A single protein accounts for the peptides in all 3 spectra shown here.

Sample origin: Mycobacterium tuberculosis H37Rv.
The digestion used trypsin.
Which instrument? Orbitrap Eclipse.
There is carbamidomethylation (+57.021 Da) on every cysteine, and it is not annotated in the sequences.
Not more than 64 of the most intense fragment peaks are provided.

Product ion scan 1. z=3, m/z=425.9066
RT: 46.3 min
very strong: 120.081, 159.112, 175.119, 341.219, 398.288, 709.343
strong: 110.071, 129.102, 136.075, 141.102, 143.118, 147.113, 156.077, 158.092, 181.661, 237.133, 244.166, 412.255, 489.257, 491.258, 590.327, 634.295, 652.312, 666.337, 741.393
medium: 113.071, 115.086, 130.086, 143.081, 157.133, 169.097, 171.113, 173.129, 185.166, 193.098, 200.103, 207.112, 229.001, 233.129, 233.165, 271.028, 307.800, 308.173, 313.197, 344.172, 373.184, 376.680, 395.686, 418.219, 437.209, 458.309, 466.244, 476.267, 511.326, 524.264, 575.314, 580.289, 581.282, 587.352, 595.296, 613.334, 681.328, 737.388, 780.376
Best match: VHAEAGSLVAPPK (prob. 99%)
Peaks accounted for: y1+ at 147.113, y2+ at 244.166, y3+ at 341.219, y3++ at 171.113, y4+ at 412.255, y5+ at 511.326, b2+ at 237.133, b3+ at 308.173, b4+ at 437.209, b7+ at 652.312, y1-H2O+ at 129.102, y1-NH3+ at 130.086, y10-NH3++ at 476.267, b7-H2O+ at 634.295, imm. H at 110.071

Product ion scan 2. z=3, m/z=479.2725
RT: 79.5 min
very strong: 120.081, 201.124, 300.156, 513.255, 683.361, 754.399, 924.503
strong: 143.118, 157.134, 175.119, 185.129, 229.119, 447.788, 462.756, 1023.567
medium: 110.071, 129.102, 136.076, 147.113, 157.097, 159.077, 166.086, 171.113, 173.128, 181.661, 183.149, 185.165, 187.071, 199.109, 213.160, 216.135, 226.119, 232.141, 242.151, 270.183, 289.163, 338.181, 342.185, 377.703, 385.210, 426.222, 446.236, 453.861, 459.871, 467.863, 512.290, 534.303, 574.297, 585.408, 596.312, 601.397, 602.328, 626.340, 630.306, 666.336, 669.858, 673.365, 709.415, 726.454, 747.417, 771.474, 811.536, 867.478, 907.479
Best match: IADIVGLAGISHNR (prob. 99%)
Peaks accounted for: y1+ at 175.119, y2+ at 289.163, y3+ at 426.222, y4+ at 513.255, y5+ at 626.340, y6+ at 683.361, y6++ at 342.185, y7+ at 754.399, y7++ at 377.703, y8+ at 867.478, y9+ at 924.503, y9++ at 462.756, y10+ at 1023.567, y10++ at 512.290, b2+ at 185.129, b3+ at 300.156, y6-NH3+ at 666.336, y9-NH3+ at 907.479, a2+ at 157.134, internal-VG-CO at 129.102, internal-GL-CO at 143.118, internal-VG at 157.097, internal-AD-CO at 159.077, internal-GL at 171.113, internal-IS-CO at 173.128, internal-IV-CO at 185.165, internal-AD at 187.071, internal-IS at 201.124, internal-IV at 213.160, internal-DI at 229.119, internal-GLA at 242.151, internal-IVG at 270.183, internal-ISH at 338.181, internal-DIVG at 385.210, imm. H at 110.071

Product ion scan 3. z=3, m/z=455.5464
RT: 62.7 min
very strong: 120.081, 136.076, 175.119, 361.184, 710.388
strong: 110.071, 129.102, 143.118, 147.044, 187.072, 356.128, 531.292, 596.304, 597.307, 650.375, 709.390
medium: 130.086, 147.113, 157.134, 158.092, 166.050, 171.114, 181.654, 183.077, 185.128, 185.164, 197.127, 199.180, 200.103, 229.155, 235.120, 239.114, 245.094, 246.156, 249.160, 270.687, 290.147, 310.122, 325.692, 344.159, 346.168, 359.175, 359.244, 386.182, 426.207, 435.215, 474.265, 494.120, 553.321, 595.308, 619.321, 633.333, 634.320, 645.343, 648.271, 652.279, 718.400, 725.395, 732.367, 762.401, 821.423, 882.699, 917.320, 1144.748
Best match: FTHFDADGLADR (prob. 99%)
Peaks accounted for: y1+ at 175.119, y2+ at 290.147, y3+ at 361.184, y4+ at 474.265, y5+ at 531.292, y7++ at 359.175, b3+ at 386.182, b5+ at 648.271, y1-NH3+ at 158.092, y3-NH3+ at 344.159, imm. H at 110.071, imm. F at 120.081

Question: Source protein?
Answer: Possible oxidoreductase (Rv2893, I6YEN3).

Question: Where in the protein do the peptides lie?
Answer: VHAEAGSLVAPPK (156-168), IADIVGLAGISHNR (189-202), FTHFDADGLADR (209-220).

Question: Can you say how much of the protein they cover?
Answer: The sequence coverage is 39 of 325 residues, equal to 12%.